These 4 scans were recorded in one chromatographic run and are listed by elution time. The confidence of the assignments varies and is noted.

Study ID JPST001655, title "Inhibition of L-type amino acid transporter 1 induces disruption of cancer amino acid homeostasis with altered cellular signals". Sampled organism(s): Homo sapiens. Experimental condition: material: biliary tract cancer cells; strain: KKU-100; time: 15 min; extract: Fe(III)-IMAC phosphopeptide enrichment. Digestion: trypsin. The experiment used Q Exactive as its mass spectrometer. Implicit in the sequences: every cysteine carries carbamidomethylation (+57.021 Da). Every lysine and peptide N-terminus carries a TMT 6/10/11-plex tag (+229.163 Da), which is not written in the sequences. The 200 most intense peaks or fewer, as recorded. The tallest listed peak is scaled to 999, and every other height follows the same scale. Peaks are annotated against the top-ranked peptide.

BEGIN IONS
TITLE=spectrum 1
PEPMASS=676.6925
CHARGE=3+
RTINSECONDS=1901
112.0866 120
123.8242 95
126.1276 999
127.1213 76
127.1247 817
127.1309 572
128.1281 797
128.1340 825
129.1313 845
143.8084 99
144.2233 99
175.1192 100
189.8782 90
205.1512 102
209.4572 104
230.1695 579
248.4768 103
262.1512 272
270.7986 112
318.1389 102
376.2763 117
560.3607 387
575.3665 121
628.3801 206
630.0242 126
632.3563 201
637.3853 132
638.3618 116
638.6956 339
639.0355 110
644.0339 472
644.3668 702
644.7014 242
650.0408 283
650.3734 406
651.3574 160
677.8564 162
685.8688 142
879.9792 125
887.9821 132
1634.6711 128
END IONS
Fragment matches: none
Best hit: no peptide assigned

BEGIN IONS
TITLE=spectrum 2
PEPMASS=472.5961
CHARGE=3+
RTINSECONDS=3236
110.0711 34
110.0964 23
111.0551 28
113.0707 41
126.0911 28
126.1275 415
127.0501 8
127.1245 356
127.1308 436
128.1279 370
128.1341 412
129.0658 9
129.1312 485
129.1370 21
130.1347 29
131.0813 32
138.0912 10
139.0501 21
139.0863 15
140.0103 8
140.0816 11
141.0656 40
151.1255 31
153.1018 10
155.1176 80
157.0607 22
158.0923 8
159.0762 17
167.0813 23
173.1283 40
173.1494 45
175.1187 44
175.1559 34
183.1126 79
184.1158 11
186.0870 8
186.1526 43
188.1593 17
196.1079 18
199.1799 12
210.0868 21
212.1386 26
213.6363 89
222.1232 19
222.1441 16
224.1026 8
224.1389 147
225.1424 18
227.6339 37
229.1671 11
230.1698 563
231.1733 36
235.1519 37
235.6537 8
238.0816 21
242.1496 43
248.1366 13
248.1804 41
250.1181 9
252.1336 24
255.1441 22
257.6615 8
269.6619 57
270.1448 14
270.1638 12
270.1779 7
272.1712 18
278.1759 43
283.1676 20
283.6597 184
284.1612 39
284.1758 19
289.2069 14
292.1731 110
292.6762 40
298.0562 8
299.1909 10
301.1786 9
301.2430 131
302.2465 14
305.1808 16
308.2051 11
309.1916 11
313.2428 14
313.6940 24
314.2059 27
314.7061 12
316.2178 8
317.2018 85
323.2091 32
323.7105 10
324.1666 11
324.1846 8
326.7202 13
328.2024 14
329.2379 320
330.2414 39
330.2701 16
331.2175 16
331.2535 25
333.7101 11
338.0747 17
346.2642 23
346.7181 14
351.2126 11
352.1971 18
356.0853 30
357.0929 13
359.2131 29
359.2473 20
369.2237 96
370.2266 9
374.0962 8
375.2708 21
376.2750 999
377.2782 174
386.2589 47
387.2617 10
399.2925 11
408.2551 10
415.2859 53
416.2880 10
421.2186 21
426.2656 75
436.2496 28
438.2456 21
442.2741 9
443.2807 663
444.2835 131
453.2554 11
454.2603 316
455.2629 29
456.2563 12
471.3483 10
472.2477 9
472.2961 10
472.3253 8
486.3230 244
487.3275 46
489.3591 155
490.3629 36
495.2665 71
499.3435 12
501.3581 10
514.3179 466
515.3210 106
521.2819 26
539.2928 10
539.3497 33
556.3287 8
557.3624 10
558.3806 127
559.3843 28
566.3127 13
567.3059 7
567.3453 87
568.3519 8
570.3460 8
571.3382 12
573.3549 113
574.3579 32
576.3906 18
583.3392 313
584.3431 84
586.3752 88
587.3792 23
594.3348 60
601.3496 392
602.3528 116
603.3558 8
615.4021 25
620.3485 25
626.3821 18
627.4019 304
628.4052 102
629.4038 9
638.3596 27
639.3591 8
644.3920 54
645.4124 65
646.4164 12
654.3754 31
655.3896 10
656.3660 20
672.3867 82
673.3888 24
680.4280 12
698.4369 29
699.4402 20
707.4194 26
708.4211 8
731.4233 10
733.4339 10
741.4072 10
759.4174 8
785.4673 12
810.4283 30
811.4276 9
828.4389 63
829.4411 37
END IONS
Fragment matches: none
Best hit: not identified

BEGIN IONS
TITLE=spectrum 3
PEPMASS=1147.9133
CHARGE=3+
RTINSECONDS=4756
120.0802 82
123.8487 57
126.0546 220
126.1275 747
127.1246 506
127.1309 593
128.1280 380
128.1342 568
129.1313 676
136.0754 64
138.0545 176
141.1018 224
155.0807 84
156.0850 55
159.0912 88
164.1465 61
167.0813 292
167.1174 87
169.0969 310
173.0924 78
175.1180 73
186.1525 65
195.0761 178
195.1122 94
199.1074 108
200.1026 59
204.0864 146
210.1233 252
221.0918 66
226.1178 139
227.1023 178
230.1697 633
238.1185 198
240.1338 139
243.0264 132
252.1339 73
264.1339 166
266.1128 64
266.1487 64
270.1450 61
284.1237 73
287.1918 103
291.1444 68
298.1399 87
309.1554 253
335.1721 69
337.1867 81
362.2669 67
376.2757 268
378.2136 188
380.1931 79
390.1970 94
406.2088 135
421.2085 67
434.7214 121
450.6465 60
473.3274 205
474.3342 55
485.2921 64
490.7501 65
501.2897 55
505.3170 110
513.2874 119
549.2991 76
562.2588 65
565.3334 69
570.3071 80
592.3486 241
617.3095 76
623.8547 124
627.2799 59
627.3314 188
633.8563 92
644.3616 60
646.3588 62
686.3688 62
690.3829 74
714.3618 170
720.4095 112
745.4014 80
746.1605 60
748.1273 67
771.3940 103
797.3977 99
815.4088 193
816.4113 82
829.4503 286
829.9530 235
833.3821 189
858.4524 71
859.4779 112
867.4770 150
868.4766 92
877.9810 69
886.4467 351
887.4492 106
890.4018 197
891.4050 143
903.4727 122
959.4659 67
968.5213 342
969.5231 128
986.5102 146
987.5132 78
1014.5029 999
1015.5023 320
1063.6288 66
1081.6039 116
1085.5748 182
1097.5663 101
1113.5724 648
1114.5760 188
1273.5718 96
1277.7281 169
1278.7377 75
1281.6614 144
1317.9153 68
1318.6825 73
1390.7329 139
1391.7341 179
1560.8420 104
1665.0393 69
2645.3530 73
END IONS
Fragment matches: none
Best hit: unidentified

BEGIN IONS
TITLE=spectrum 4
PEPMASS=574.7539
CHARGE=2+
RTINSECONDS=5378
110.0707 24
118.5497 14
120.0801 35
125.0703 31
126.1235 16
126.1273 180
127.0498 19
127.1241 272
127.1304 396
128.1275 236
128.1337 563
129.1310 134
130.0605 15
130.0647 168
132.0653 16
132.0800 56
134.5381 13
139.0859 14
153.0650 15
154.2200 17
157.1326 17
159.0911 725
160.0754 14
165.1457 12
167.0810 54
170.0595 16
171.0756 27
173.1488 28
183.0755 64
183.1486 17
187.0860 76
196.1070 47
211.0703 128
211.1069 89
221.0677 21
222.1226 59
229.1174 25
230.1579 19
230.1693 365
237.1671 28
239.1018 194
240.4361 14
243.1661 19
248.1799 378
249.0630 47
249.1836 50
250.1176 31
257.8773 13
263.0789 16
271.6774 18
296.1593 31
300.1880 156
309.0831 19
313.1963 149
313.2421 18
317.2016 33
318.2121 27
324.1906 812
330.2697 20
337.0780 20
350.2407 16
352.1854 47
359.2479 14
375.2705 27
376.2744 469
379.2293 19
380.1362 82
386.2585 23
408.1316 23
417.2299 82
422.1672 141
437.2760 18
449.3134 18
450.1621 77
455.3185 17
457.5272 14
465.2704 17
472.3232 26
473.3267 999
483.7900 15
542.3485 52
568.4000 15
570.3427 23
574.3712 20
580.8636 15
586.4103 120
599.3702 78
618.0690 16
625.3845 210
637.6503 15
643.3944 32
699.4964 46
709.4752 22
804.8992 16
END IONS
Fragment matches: none
Best hit: unknown